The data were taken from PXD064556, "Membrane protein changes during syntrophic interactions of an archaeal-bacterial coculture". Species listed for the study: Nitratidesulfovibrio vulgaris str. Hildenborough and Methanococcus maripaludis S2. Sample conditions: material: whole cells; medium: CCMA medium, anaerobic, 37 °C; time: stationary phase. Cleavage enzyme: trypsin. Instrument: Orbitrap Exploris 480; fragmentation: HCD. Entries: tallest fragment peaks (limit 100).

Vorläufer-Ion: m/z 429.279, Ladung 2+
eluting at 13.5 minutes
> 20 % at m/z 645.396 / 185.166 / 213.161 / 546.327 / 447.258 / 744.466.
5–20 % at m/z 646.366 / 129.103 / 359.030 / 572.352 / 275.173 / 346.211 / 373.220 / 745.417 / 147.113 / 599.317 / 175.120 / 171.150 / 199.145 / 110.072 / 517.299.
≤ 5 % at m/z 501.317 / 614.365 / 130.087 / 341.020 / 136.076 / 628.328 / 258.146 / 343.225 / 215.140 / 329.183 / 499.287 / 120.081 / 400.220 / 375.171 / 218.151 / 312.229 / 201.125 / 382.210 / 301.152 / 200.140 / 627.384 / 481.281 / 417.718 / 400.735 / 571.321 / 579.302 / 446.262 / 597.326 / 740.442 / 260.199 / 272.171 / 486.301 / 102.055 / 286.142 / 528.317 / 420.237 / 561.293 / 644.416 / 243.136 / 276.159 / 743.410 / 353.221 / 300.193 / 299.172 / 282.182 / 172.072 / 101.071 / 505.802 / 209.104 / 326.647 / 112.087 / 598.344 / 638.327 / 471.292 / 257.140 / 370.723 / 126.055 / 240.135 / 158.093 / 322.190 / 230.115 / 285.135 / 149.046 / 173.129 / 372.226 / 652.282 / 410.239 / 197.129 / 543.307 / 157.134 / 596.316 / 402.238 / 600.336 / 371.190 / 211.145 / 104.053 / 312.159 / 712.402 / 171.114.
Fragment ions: 147.113 is y1; 218.151 is y2; 275.173 is y3; 346.211 is y4; 447.258 is y5; 546.327 is y6; 645.396 is y7; 744.466 is y8; 213.161 is b2; 312.229 is b3; 129.103 is y1-H2O; 130.087 is y1-NH3; 200.140 is y2-H2O; 201.125 is y2-NH3; 258.146 is y3-NH3; 329.183 is y4-NH3; 528.317 is y6-H2O; 627.384 is y7-H2O; 185.166 is a2; 171.150 is internal-VV-CO; 199.145 is internal-VV; 230.115 is internal-TAG; 282.182 is internal-VVT-H2O; 300.193 is internal-VVT; 301.152 is internal-TAGA
Proposed sequence: IVVVTAGAK (99%)
Mods: none | Theoretical neutral mass: 856.5382 Da | Explained intensity: 63% | Cleavages seen: 8 of 8 | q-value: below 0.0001 | Neutral mass: 856.543 Da | Order not fixed by the main ion series: none